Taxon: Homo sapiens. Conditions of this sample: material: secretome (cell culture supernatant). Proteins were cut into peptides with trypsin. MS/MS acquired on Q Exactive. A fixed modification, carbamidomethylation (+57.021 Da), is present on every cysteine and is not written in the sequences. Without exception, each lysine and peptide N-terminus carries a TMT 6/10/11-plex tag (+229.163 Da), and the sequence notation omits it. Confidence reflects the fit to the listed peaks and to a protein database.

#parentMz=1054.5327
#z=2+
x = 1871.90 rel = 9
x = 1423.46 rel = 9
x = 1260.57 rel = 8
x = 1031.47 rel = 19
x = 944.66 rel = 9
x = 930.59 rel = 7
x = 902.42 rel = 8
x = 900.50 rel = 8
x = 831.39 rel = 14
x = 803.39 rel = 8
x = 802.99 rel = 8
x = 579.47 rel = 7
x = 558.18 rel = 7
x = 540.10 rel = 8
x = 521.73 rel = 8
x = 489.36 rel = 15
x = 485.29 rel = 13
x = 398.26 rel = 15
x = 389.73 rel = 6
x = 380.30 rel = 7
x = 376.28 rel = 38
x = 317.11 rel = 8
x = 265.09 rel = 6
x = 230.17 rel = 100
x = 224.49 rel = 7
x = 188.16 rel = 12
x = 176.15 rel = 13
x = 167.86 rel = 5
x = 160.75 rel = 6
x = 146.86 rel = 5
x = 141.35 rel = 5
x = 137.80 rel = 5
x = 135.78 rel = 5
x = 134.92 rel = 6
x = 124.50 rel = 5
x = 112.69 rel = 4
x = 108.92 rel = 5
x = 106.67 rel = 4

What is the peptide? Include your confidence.
PASGCEAETQTEELK
Confidence: 99%
Close rivals: none

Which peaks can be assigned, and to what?
mz,ion
230.17,tag ion
376.28,y1
1031.47,b8
489.36,y2
398.26,b2
831.39,b6
485.29,b3
902.42,b7
803.39,y12-H2O++
1260.57,b10

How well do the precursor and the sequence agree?
The expected m/z is 1054.5327, making the error 0.0 ppm.